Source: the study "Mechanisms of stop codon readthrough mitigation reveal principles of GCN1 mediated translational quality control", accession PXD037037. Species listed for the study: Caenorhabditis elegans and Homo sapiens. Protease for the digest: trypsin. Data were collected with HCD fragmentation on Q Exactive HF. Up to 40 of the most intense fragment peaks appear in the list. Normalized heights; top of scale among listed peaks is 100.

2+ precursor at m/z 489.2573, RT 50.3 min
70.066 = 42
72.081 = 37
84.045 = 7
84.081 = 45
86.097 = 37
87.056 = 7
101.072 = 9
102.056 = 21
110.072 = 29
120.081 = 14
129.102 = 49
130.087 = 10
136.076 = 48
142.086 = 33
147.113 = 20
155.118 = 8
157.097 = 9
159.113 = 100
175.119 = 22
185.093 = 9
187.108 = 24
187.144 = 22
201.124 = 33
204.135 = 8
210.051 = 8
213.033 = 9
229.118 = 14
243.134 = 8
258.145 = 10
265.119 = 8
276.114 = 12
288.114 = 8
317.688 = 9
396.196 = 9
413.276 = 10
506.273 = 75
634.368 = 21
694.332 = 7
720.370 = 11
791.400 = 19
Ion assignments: y1 175.119 | y4 506.273 | y6 720.370 | y7 791.400 | b2 258.145 | a1 159.113 | imm(P) 70.066 | imm(V) 72.081 | imm(F) 120.081
Top hit: K(cm)AVDPFSR (0.75)
Neutral mass: 976.500 Da